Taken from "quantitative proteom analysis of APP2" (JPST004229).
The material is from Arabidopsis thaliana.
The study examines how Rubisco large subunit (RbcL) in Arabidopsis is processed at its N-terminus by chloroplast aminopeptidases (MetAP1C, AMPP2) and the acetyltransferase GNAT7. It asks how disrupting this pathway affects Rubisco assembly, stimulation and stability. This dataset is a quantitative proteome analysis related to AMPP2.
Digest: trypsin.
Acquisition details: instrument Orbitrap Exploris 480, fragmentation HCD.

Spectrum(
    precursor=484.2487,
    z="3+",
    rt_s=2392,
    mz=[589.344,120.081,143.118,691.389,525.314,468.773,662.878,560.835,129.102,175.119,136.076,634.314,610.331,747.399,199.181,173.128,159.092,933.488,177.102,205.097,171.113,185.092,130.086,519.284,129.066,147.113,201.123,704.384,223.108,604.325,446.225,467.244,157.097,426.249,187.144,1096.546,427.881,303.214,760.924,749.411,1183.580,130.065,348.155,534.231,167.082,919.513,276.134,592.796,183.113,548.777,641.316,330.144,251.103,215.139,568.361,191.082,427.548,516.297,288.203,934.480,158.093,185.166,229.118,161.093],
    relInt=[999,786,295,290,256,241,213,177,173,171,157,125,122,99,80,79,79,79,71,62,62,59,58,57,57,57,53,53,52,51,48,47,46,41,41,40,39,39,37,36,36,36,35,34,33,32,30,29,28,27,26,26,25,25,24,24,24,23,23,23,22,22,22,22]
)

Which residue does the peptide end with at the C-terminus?
R = arginine.

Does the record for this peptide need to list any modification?
None.

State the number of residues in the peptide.
12 residues.

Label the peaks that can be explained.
[(143.118, "a2"), (175.119, "y1"), (136.076, "imm Y"), (634.314, "y5"), (747.399, "y6"), (159.092, "imm W"), (933.488, "y7"), (171.113, "b2"), (519.284, "y4"), (467.244, "y7^2+"), (1096.546, "y8"), (303.214, "y2"), (1183.580, "y9"), (348.155, "PSY internal"), (548.777, "y8^2+"), (330.144, "PSY-H2O internal"), (427.548, "y10^3+"), (158.093, "y1-NH3")]

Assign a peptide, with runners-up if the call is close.
GIPSYWIDSEKR
Estimated confidence: high